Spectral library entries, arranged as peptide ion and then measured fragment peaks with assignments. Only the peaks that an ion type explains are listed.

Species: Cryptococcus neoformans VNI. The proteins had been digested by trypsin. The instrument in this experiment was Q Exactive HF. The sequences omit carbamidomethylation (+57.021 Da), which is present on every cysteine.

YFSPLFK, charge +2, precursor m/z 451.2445
136.076/100 <imm(Y)>
283.144/52 <a2>
591.349/36 <y5>
120.081/21 <imm(F)>
504.317/12 <y4>
311.138/12 <b2>
738.417/11 <y6>
294.181/11 <y2>
86.097/9 <imm(L/I)>
147.113/5 <y1>
298.175/5 <int. SPL>
573.339/5 <y5-H2O>
445.244/5 <int. FSPL>
129.102/4 <y1-H2O>
70.066/3 <imm(P)>
407.264/3 <y3>
130.086/2 <y1-NH3>
280.164/2 <int. SPL-H2O>
211.144/2 <int. PL>
84.081/2 <imm(K-NH3)>
398.170/2 <b3>
720.406/2 <y6-H2O>
185.092/2 <int. SP>
276.170/1 <y2-H2O>
183.149/1 <int. PL-CO>
358.212/1 <int. PLF>
235.107/1 <int. FS>
Chance of being right: 99%

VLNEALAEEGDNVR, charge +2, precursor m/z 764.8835
527.282/100 <b5>
315.130/97 <int. NEA>
689.320/97 <y6>
244.093/91 <int. NE>
213.160/85 <b2>
428.214/72 <int. LNEA>
72.081/72 <imm(V)>
185.165/72 <a2>
327.202/65 <b3>
86.097/58 <imm(L/I)>
175.119/54 <y1>
818.363/54 <y7>
456.246/50 <b4>
640.363/43 <b6>
889.398/35 <y8>
623.341/31 <b6-NH3>
510.255/26 <b5-NH3>
388.229/22 <y3>
694.377/19 <b7-NH3>
428.248/18 <a4>
1002.484/18 <y9>
499.287/17 <a5>
87.056/17 <imm(N)>
503.256/17 <y4>
228.134/17 <int. LN>
357.177/16 <int. LNE>
297.119/13 <int. NEA-H2O>
711.403/13 <b7>
658.807/13 <y12 2+>
226.082/13 <int. NE-H2O>
Chance of being right: 99%

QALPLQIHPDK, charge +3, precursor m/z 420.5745
86.097/100 <imm(L/I)>
70.066/28 <imm(P)>
474.268/17 <y8 2+>
359.191/16 <y3>
129.102/15 <y1-H2O>
147.112/12 <y1>
183.149/11 <int. LP-CO>
84.081/11 <imm(K-NH3)>
84.045/11 <imm(Q-NH3)>
101.071/11 <a1>
110.071/11 <imm(H)>
295.176/7 <b3-H2O>
211.144/7 <int. LP>
130.086/6 <y1-NH3>
609.334/5 <y5>
339.202/5 <int. PLQ>
414.571/5 <prec-H2O 3+>
182.092/5 <b2-H2O>
172.108/5 <a2>
496.249/5 <y4>
200.102/4 <b2>
737.394/3 <y6>
183.076/3 <b2-NH3>
505.312/3 <b5-H2O>
589.347/3 <int. PLQIH>
633.372/3 <b6-H2O>
392.229/2 <b4-H2O>
720.368/2 <y6-NH3>
313.186/2 <b3>
262.139/2 <y2>
88.040/2 <imm(D)>
Chance of being right: 99%

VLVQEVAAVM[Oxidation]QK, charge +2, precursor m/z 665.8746
213.160/100 <b2>
72.081/50 <imm(V)>
185.165/47 <a2>
86.097/34 <imm(L/I)>
228.134/32 <int. VQ>
663.349/28 <y6>
422.206/27 <y3>
357.176/21 <int. VQE>
592.312/21 <y5>
312.228/19 <b3>
569.329/18 <b5>
762.415/17 <y7>
521.275/16 <y4>
147.113/14 <y1>
891.460/9 <y8>
129.102/9 <y1-H2O>
258.108/9 <int. QE>
440.287/8 <b4>
456.245/7 <int. VQEV>
101.071/7 <imm(Q)>
599.350/6 <y6-CH4SO>
559.799/6 <y10 2+>
341.218/6 <int. LVQ>
275.171/6 <y2>
501.256/6 <y9-H2O 2+>
200.139/5 <int. VQ-CO>
510.261/5 <y9 2+>
171.113/5 <int. VA>
470.261/4 <int. LVQE>
258.145/4 <y2-NH3>
130.086/4 <y1-NH3>
668.397/4 <b6>
84.081/4 <imm(K-NH3)>
242.150/3 <int. VAA>
Chance of being right: 99%

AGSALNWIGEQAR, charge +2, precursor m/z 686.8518
86.097/100 <imm(L/I)>
560.277/66 <y5>
673.362/38 <y6>
287.134/24 <b4>
372.223/22 <a5>
269.124/21 <b4-H2O>
175.119/21 <y1>
400.218/20 <b5>
299.171/20 <int. ALN>
216.097/16 <b3>
497.233/13 <b6-NH3>
382.207/11 <b5-H2O>
374.214/10 <y3>
198.087/9 <b3-H2O>
158.092/8 <y1-NH3>
503.255/8 <y4>
859.436/8 <y7>
683.314/8 <b7-NH3>
246.156/8 <y2>
185.128/7 <int. AL>
678.335/6 <prec-NH3 2+>
102.055/6 <imm(E)>
228.134/6 <int. LN>
143.117/6 <int. IG-CO>
428.214/6 <int. IGEQ>
514.259/6 <b6>
159.076/5 <int. SA>
171.112/5 <int. IG>
414.213/5 <int. LNW>
101.071/5 <a2>
259.139/5 <a4>
129.066/4 <b2>
700.337/4 <b7>
Chance of being right: 99%